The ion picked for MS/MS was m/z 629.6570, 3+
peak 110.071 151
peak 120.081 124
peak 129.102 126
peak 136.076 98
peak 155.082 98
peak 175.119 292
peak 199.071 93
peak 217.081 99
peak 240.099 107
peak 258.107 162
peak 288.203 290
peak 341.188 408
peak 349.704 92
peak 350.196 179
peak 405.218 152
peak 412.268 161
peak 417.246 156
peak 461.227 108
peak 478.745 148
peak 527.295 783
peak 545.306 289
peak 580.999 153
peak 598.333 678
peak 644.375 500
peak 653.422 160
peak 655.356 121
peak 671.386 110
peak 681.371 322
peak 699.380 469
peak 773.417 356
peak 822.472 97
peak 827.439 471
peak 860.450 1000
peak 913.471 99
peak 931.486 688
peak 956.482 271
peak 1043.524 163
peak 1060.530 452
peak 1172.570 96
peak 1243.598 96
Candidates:
* RAALDATQEASEVQELR [firm, 99%]
Mods: none
Molecular formula: C77H131N25O30
Error: -0.1 ppm
Intensity explained: 85%
Cleavages seen: 13 of 16
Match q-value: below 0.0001
Protein: Surface antigen repeat-containing protein (TGME49_213392, S8GRL1)
Taxon: Toxoplasma gondii
Order taken from the database: R1-L4
Fragment annotation: 860.450 -> y7+; 527.295 -> b5+; 931.486 -> y8+; 598.333 -> b6+; 644.375 -> y5+; 827.439 -> b8+; 699.380 -> b7+; 1060.530 -> y9+; 341.188 -> b7-H2O++; 773.417 -> y6+; 681.371 -> b7-H2O+; 175.119 -> y1+; 288.203 -> y2+; 545.306 -> y4+; 956.482 -> b9+; 350.196 -> b7++; 258.107 -> int. QE; 412.268 -> b4+; 417.246 -> y3+; 405.218 -> b8-H2O++; 478.745 -> b9++; 671.386 -> a7+; 240.099 -> int. QE-H2O; 217.081 -> int. SE; 913.471 -> y8-H2O+; 1243.598 -> b12+; 199.071 -> int. SE-H2O

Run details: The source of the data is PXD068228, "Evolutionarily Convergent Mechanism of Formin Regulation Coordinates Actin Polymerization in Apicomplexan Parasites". The sample material stems from Toxoplasma gondii ME49. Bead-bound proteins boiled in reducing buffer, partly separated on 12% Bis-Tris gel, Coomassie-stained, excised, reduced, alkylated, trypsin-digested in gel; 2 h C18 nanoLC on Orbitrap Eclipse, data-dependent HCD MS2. Experimental condition: strain: ME49; extract: in-gel tryptic digest. Proteolytic enzyme: trypsin. The mass spectrometer used for acquisition was Orbitrap Eclipse.